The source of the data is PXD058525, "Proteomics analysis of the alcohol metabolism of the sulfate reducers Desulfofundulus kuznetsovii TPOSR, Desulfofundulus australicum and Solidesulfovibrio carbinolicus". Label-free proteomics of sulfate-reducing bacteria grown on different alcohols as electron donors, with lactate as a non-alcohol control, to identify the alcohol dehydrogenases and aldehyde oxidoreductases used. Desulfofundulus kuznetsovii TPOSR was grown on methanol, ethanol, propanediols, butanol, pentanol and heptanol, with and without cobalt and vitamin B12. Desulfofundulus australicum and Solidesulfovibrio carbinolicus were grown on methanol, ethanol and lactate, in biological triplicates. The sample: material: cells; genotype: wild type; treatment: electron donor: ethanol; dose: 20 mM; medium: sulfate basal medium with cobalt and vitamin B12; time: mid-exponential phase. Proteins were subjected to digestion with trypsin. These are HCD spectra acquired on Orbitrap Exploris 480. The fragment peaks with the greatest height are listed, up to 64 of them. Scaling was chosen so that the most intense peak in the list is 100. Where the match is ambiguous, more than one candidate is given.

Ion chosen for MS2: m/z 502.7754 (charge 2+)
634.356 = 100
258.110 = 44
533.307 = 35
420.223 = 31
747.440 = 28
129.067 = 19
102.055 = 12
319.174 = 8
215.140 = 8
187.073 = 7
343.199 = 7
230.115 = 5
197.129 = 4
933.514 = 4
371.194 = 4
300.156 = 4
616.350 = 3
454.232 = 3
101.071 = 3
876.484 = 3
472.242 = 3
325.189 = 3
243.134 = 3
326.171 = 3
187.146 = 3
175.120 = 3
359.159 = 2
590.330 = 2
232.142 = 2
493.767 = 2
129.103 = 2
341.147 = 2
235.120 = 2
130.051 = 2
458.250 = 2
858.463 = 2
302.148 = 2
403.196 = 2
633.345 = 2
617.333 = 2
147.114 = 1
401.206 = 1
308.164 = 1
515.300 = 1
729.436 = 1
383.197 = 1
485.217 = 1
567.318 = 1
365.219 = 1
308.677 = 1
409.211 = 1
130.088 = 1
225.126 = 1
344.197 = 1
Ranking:
- AGEITLTSGR | 99%
Monoisotopic mass: 1003.5298 Da
Cleavages seen: 9 of 9
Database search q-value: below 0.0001
Observed mass: 1003.536 Da
Explained peaks: 101.071 is a2, 102.055 is immonium E, 129.067 is b2, 175.120 is y1, 187.073 is GE internal, 187.146 is IT-CO internal, 197.129 is IT-H2O internal, 215.140 is IT internal, 225.126 is EI-H2O internal, 230.115 is a3, 232.142 is y2, 243.134 is EI internal, 258.110 is b3, 300.156 is GEI internal, 302.148 is y3-NH3, 308.677 is y6-H2O++, 319.174 is y3, 343.199 is a4, 365.219 is y7-H2O++, 371.194 is b4, 401.206 is GEIT internal, 403.196 is y4-NH3, 420.223 is y4, 454.232 is b5-H2O, 458.250 is y9-H2O++, 472.242 is b5, 493.767 is precursor-H2O++, 515.300 is y5-H2O, 533.307 is y5, 567.318 is b6-H2O, 616.350 is y6-H2O, 617.333 is y6-NH3, 634.356 is y6, 729.436 is y7-H2O, 747.440 is y7, 876.484 is y8, 933.514 is y9